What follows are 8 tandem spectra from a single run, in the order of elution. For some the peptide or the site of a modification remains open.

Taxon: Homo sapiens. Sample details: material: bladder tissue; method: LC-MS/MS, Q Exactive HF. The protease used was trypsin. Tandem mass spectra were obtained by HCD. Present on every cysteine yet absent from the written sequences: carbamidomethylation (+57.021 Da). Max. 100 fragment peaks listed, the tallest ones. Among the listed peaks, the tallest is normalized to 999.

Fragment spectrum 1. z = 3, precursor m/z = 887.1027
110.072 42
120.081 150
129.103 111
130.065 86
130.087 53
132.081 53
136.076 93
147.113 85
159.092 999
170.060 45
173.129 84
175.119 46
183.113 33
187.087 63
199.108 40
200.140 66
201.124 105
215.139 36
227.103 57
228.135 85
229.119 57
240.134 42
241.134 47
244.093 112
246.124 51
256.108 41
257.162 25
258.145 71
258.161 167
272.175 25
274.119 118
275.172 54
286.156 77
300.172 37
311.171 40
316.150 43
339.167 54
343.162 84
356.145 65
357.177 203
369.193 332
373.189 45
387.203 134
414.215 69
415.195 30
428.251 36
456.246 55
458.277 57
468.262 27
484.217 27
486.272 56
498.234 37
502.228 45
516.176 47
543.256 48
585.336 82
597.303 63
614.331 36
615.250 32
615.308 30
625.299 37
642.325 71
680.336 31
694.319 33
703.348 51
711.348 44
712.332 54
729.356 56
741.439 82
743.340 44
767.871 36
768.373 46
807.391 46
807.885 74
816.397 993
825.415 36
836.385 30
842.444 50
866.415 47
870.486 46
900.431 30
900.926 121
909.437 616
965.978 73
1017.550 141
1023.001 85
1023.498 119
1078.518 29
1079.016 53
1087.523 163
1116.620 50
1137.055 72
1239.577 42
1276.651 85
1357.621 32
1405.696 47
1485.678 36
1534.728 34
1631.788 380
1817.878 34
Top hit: LSWVENLWPEECVFERPNVQK (secure)
Formula: C121H179N31O35S | Backbone bonds with an ion: 17 of 20 | Neutral mass: 2658.286 Da
Annotated peaks: imm(F) = 120.081; y1-H2O = 129.103; y1-NH3 = 130.087; y1 = 147.113; imm(W) = 159.092; a2 = 173.129; b2-H2O = 183.113; int. PE-CO = 199.108; int. NL-CO = 200.140; b2 = 201.124; int. PE = 227.103; int. NL = 228.135; int. VE = 229.119; int. EN = 244.093; int. SW-CO = 246.124; int. SW-H2O = 256.108; y2-H2O = 257.162; y2-NH3 = 258.145; int. WV-CO = 258.161; int. LW-CO = 272.175; int. SW = 274.119; y2 = 275.172; int. WV = 286.156; int. LW = 300.172; int. PNV = 311.171; int. ENL-H2O = 339.167; int. VEN = 343.162; int. PEE = 356.145; int. ENL = 357.177; b3-H2O = 369.193; int. SWV = 373.189; b3 = 387.203; int. NLW = 414.215; int. WVE = 415.195; int. VENL = 456.246; a4 = 458.277; b4-H2O = 468.262; b4 = 486.272; int. SWVE = 502.228; int. PEEC = 516.176; int. ENLW = 543.256; y5 = 585.336; b5-H2O = 597.303; y11(2+) = 703.348; b6-H2O = 711.348; b6-NH3 = 712.332; b6 = 729.356; y6 = 741.439; y12(2+) = 767.871; y12(2+) iso1 = 768.373; y13-H2O(2+) = 807.391; y13-NH3(2+) = 807.885; y13(2+) = 816.397; b7-NH3 = 825.415; b7 = 842.444; y7 = 870.486; y14-H2O(2+) = 900.431; y14-NH3(2+) = 900.926; y14(2+) = 909.437; y15(2+) = 965.978; y8 = 1017.550; y16(2+) = 1023.001; y16(2+) iso1 = 1023.498; y17-H2O(2+) = 1078.518; y17-NH3(2+) = 1079.016; y17(2+) = 1087.523; y9 = 1116.620; y18(2+) = 1137.055; y10 = 1276.651; y11 = 1405.696; y12 = 1534.728; y13 = 1631.788; y14 = 1817.878

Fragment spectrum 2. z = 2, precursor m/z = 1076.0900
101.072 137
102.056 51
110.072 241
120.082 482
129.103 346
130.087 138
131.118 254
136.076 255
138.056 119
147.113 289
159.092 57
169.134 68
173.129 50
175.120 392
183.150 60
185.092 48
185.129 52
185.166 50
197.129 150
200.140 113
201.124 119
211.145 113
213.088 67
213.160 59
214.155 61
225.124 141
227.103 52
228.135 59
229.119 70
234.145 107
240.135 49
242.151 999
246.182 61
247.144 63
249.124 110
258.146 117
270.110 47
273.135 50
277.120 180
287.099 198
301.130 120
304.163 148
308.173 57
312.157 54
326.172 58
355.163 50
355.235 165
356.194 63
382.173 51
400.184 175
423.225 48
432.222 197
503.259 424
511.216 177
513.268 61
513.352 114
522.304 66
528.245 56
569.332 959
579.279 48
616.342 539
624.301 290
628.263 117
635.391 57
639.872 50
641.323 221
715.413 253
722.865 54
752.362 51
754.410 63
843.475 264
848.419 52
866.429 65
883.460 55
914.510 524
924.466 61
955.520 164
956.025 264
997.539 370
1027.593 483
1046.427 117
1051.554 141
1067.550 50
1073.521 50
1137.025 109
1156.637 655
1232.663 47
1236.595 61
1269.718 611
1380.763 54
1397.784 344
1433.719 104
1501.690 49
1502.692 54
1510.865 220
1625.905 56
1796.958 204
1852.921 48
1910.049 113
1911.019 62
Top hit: LQLN[Deamidated]GNLQLELAQVLAQER (favoured); LQLNGN[Deamidated]LQLELAQVLAQER (outside chance)
The peaks do not settle the modification site.
Neutral mass: 2150.165 Da
Annotated peaks, assuming the first: imm(Q) = 101.072; imm(E) = 102.056; y1 = 175.120; int. LA = 185.129; int. VL-CO = 185.166; int. NL-CO = 200.140; int. LN[Deamidated]-CO = 201.124; int. VL = 213.160; a2 = 214.155; b2-NH3 = 225.124; int. NL = 228.135; int. LN[Deamidated] = 229.119; b2 = 242.151; int. N[Deamidated]GN = 287.099; y2 = 304.163; b3 = 355.235; int. NLQ = 356.194; int. LN[Deamidated]GN = 400.184; y3 = 432.222; y4 = 503.259; y5 = 616.342; b6-NH3 = 624.301; b6 = 641.323; y6 = 715.413; b7 = 754.410; y7 = 843.475; y8 = 914.510; y17(2+) = 955.520; y17(2+) iso1 = 956.025; y9 = 1027.593; y10 = 1156.637; y11 = 1269.718; y12-NH3 = 1380.763; y12 = 1397.784; y13 = 1510.865; y16 = 1796.958; y17 = 1910.049

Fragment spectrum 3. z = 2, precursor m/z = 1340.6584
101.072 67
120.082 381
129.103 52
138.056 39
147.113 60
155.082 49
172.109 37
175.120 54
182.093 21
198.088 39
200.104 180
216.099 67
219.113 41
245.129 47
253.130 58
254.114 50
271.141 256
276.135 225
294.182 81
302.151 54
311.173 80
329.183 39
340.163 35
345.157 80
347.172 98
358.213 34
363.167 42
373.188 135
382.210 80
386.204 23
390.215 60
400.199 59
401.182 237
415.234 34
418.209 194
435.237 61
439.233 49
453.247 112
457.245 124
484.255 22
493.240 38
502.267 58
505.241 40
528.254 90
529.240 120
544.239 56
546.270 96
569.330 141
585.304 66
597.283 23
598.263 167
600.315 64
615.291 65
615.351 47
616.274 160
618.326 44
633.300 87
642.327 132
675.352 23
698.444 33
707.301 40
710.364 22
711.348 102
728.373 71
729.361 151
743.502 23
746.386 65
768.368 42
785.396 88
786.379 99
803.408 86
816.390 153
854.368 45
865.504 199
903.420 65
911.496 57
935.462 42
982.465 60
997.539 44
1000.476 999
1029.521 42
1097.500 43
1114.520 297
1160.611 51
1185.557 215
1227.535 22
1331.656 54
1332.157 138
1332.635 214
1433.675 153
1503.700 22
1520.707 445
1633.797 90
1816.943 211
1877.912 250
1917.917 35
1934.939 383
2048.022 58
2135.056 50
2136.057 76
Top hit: QAAFQSLGPFISTFANPSSSGQYFK (secure)
Formula: C124H178N30O37 | Backbone bonds with an ion: 22 of 24 | Neutral mass: 2679.302 Da
Annotated peaks: a1 = 101.072; imm(F) = 120.082; y1-H2O = 129.103; y1 = 147.113; int. GP = 155.082; a2 = 172.109; b2-H2O = 182.093; int. QS-H2O = 198.088; b2 = 200.104; int. QS = 216.099; int. AF = 219.113; int. PF = 245.129; b3-H2O = 253.130; b3-NH3 = 254.114; b3 = 271.141; int. FQ = 276.135; y2 = 294.182; int. GPF = 302.151; int. QSL-H2O = 311.173; int. QSL = 329.183; int. FQS-H2O = 345.157; int. AFQ = 347.172; int. PFI = 358.213; int. FQS = 363.167; int. QSLG = 386.204; a4 = 390.215; b4-H2O = 400.199; b4-NH3 = 401.182; int. LGPF = 415.234; b4 = 418.209; y3-H2O = 439.233; y3 = 457.245; b5-H2O = 528.254; b5-NH3 = 529.240; int. PSSSGQ = 544.239; b5 = 546.270; y4 = 585.304; b6-H2O = 615.291; b6-NH3 = 616.274; b6 = 633.300; y5 = 642.327; y6-H2O = 711.348; b7-H2O = 728.373; y6 = 729.361; b7 = 746.386; b8-H2O = 785.396; b8-NH3 = 786.379; b8 = 803.408; y7 = 816.390; y8 = 903.420; y9-H2O = 982.465; y9 = 1000.476; b10-H2O = 1029.521; y10-NH3 = 1097.500; y10 = 1114.520; b11 = 1160.611; y11 = 1185.557; prec-H2O(2+) = 1331.656; prec-NH3(2+) = 1332.157; y12 = 1332.635; y13 = 1433.675; y14 = 1520.707; y15 = 1633.797; y17 = 1877.912; y18-NH3 = 1917.917; y18 = 1934.939; y19 = 2048.022; y20 = 2135.056; y20 iso1 = 2136.057

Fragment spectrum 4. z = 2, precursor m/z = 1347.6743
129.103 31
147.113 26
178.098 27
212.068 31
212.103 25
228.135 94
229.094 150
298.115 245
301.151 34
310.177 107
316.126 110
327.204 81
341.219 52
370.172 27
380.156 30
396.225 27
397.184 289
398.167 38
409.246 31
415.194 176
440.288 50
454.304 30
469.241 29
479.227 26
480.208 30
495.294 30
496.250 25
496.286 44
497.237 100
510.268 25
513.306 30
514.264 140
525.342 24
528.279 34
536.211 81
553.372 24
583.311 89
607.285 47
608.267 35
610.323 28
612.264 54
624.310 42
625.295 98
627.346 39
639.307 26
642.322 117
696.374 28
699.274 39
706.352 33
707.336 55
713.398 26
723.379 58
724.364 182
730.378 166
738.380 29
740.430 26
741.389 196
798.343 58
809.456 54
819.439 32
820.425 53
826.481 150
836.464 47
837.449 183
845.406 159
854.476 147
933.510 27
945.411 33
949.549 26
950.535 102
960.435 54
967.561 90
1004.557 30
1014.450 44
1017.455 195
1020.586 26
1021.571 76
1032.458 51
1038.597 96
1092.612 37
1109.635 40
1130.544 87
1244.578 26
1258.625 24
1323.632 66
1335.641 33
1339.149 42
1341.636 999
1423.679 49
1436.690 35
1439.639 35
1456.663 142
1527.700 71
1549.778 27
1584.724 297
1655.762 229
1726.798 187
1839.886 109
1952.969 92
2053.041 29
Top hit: NNSVVQVLLAAGADPNLGDDFSSVYK isolated at M+1 (probable)
Formula: C118H185N31O41 | Backbone bonds with an ion: 23 of 25 | Neutral mass: 2693.334 Da (M+1 peak)
Annotated peaks: y1-H2O = 129.103; y1 = 147.113; b2-NH3 = 212.068; int. PN = 212.103; int. VQ = 228.135; b2 = 229.094; b3-H2O = 298.115; int. NSV = 301.151; y2 = 310.177; b3 = 316.126; int. VVQ = 327.204; int. QVL = 341.219; b4-H2O = 397.184; b4-NH3 = 398.167; y3 = 409.246; b4 = 415.194; int. VQVL = 440.288; int. QVLL = 454.304; b5-H2O = 496.250; b5-NH3 = 497.237; b5 = 514.264; y5 = 583.311; int. PNLGDD = 612.264; b6-H2O = 624.310; b6-NH3 = 625.295; b6 = 642.322; a7 = 713.398; b7-H2O = 723.379; b7-NH3 = 724.364; y6 = 730.378; b7 = 741.389; a8 = 826.481; b8-H2O = 836.464; b8-NH3 = 837.449; y7 = 845.406; b8 = 854.476; b9-H2O = 949.549; b9-NH3 = 950.535; y8 = 960.435; b9 = 967.561; y9 = 1017.455; b10-H2O = 1020.586; b10-NH3 = 1021.571; b10 = 1038.597; b11-NH3 = 1092.612; b11 = 1109.635; y10 = 1130.544; y11 = 1244.578; y12-H2O = 1323.632; y12 = 1341.636; y13-NH3 = 1439.639; y13 = 1456.663; y14 = 1527.700; y15 = 1584.724; y16 = 1655.762; y17 = 1726.798; y18 = 1839.886; y19 = 1952.969

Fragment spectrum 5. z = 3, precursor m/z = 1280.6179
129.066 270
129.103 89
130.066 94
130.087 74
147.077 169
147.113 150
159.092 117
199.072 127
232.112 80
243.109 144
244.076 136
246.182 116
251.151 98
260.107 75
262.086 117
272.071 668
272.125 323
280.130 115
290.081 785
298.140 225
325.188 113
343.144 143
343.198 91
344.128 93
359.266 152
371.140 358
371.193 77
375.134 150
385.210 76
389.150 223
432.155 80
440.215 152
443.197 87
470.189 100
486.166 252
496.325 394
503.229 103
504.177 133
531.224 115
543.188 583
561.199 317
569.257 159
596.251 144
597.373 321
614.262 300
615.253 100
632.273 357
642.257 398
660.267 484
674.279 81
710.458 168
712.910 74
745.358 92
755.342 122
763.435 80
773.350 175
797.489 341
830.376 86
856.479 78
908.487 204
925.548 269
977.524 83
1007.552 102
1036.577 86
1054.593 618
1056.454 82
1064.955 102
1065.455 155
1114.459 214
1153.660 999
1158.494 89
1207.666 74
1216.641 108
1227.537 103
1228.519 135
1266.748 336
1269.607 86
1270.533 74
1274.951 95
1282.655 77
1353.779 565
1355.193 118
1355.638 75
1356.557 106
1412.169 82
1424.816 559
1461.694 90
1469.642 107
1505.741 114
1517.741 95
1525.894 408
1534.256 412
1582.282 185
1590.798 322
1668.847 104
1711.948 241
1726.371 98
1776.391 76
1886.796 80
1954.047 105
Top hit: ECVDGVLGGEDYNHNNINQWTASIVEQSLTHLVK (secure)
Formula: C165H255N47O57S | Backbone bonds with an ion: 25 of 33 | Neutral mass: 3838.832 Da
Annotated peaks: y1-H2O = 129.103; y1-NH3 = 130.087; y1 = 147.113; imm(W) = 159.092; int. CV-CO = 232.112; int. NQ = 243.109; y2 = 246.182; int. HL = 251.151; int. CV = 260.107; a2 = 262.086; b2-H2O = 272.071; int. VDG = 272.125; b2 = 290.081; y3 = 359.266; b3-H2O = 371.140; int. VDGV = 371.193; int. CVD = 375.134; int. DGVL = 385.210; b3 = 389.150; int. CVDG = 432.155; b4-H2O = 486.166; y4 = 496.325; b4 = 504.177; b5-H2O = 543.188; b5 = 561.199; y5 = 597.373; a6 = 632.273; b6-H2O = 642.257; b6 = 660.267; y6 = 710.458; y13(2+) = 712.910; a7 = 745.358; b7-H2O = 755.342; y14(2+) = 763.435; b7 = 773.350; y7 = 797.489; b8 = 830.376; y15(2+) = 856.479; y8 = 925.548; y17(2+) = 977.524; y9-H2O = 1036.577; y9 = 1054.593; b19(2+) = 1064.955; b19(2+) iso1 = 1065.455; y10 = 1153.660; y21(2+) = 1216.641; y11 = 1266.748; prec-NH3(3+) = 1274.951; y12 = 1353.779; y23(2+) = 1355.193; y13 = 1424.816; y26(2+) = 1505.741; y27(2+) = 1534.256; y28-NH3(2+) = 1582.282; y28(2+) = 1590.798; y30(2+) = 1668.847; y15 = 1711.948; b17 = 1886.796; y17 = 1954.047

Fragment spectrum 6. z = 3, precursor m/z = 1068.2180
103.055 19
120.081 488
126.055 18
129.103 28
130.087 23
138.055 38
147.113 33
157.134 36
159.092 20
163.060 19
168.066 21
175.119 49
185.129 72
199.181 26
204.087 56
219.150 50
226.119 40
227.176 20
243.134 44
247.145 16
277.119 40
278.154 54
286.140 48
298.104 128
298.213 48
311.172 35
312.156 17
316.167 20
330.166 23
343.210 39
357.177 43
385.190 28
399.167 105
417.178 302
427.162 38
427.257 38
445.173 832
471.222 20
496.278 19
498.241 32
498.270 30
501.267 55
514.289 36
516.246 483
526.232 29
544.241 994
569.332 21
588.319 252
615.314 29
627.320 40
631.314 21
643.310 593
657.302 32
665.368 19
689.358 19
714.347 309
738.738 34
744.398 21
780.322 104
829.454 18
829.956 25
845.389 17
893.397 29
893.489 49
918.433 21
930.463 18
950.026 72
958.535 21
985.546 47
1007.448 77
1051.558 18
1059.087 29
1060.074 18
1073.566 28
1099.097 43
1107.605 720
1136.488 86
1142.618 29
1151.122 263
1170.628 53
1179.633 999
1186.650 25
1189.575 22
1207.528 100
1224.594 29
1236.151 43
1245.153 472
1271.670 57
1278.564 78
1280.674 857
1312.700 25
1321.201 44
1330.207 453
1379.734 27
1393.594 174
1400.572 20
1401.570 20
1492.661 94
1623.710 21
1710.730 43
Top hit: [Gln->pyro-Glu]-QGEFVVAMGSPFALQNTITSGIVSSAQRPAR (secure)
Formula: C140H224N40O44S | Backbone bonds with an ion: 16 of 30 | Neutral mass: 3201.632 Da
Annotated peaks: imm(F) = 120.081; int. AL-CO = 157.134; y1 = 175.119; int. AL = 185.129; int. FV-CO = 219.150; int. FV = 247.145; int. EF = 277.119; b3 = 298.104; int. PFA = 316.167; y3 = 343.210; a4 = 417.178; b4-H2O = 427.162; b4 = 445.173; a5 = 516.246; b5-H2O = 526.232; b5 = 544.241; a6 = 615.314; b6 = 643.310; y13(2+) = 665.368; b7 = 714.347; y16(2+) = 829.454; y16(2+) iso1 = 829.956; b8 = 845.389; y17(2+) = 893.489; y18(2+) = 950.026; y19(2+) = 985.546; y20(2+) = 1059.087; y21-NH3(2+) = 1099.097; y21(2+) = 1107.605; y22-NH3(2+) = 1142.618; y22(2+) = 1151.122; y23-H2O(2+) = 1170.628; y23(2+) = 1179.633; y24-H2O(2+) = 1236.151; y24(2+) = 1245.153; y25-H2O(2+) = 1271.670; y25(2+) = 1280.674; y13-NH3 = 1312.700; y26-H2O(2+) = 1321.201; y26(2+) = 1330.207; y27(2+) = 1379.734

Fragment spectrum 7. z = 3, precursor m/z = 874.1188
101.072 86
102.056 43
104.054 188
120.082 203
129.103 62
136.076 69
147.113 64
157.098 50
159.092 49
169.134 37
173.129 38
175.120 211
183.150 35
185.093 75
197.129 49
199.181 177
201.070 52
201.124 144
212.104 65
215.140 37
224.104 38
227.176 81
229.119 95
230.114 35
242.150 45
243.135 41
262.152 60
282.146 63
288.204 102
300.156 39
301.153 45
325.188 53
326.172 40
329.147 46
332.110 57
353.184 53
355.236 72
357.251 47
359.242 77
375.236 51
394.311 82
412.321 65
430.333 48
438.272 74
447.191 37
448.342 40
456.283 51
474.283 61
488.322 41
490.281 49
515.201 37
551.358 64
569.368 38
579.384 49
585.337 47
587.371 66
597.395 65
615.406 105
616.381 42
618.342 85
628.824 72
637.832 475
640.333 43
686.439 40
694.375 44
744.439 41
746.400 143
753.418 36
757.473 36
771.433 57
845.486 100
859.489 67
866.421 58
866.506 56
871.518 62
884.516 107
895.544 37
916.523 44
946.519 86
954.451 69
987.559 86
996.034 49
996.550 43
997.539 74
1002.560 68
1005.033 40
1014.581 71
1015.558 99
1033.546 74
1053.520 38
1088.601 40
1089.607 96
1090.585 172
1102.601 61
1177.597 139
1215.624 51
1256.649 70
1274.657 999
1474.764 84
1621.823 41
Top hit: LLQTISDLMMSLPSGSSLQQMALR (secure)
Formula: C111H194N30O36S3 | Backbone bonds with an ion: 20 of 23 | Neutral mass: 2619.335 Da
Annotated peaks: imm(Q) = 101.072; imm(M) = 104.054; int. PS-CO = 157.098; int. IS-CO = 173.129; y1 = 175.120; int. PS = 185.093; int. TI-H2O = 197.129; a2 = 199.181; int. IS = 201.124; int. QT-H2O = 212.104; int. TI = 215.140; b2 = 227.176; int. DL = 229.119; int. QT = 230.114; int. LQ = 242.150; y2 = 288.204; int. PSGS = 329.147; b3 = 355.236; y3 = 359.242; b4-H2O = 438.272; int. SDLM = 447.191; b4 = 456.283; y4 = 490.281; b5-H2O = 551.358; b5 = 569.368; y5 = 618.342; y12-H2O(2+) = 628.824; y12(2+) = 637.832; y13(2+) = 694.375; y6 = 746.400; b7-H2O = 753.418; b7 = 771.433; y7 = 859.489; b8-H2O = 866.506; b8 = 884.516; y8 = 946.519; a9 = 987.559; b9-H2O = 997.539; b9 = 1015.558; y9 = 1033.546; y11 = 1177.597; b11-H2O = 1215.624; y12-H2O = 1256.649; y12 = 1274.657; y14 = 1474.764

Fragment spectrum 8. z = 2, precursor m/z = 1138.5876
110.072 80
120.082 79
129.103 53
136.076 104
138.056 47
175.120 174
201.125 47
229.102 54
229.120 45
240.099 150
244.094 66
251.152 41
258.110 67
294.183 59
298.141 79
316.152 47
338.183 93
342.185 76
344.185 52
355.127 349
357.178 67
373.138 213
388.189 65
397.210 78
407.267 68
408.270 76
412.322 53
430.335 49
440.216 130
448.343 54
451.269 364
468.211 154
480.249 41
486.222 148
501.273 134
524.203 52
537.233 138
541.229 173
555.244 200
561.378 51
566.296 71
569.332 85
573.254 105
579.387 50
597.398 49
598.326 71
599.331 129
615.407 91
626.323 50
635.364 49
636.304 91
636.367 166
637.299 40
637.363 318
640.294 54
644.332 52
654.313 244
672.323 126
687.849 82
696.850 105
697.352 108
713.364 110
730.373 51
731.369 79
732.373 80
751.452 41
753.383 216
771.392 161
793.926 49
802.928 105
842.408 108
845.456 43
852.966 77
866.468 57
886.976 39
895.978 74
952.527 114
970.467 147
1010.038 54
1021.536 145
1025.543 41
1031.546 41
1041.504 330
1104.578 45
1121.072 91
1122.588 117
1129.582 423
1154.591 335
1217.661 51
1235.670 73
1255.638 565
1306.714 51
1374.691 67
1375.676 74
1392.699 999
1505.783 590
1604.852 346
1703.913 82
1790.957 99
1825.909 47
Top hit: EQDLSVVIHTLAQEFDIYR (secure)
Formula: C102H158N26O33 | Backbone bonds with an ion: 17 of 18 | Neutral mass: 2275.161 Da
Annotated peaks: imm(H) = 110.072; imm(F) = 120.082; imm(Y) = 136.076; y1 = 175.120; int. LS = 201.125; int. DL = 229.120; b2-H2O = 240.099; int. QD = 244.094; int. IH = 251.152; b2 = 258.110; int. DLS-H2O = 298.141; int. DLS = 316.152; y2 = 338.183; b3-H2O = 355.127; int. QDL = 357.178; b3 = 373.138; y3 = 451.269; b4-H2O = 468.211; b4 = 486.222; b5-H2O = 555.244; y4 = 566.296; b5 = 573.254; a6 = 644.332; b6-H2O = 654.313; b6 = 672.323; y11-H2O(2+) = 687.849; y11(2+) = 696.850; y11(2+) iso1 = 697.352; y5 = 713.364; b7 = 771.392; y13-H2O(2+) = 793.926; y13(2+) = 802.928; y6 = 842.408; b8-H2O = 866.468; y15-H2O(2+) = 886.976; y15(2+) = 895.978; y16(2+) = 952.527; y7 = 970.467; y17(2+) = 1010.038; b9 = 1021.536; y8 = 1041.504; b10-H2O = 1104.578; b10 = 1122.588; prec-H2O(2+) = 1129.582; y9 = 1154.591; b11-H2O = 1217.661; b11 = 1235.670; y10 = 1255.638; b12 = 1306.714; y11-H2O = 1374.691; y11-NH3 = 1375.676; y11 = 1392.699; y12 = 1505.783; y13 = 1604.852; y14 = 1703.913; y15 = 1790.957; b16 = 1825.909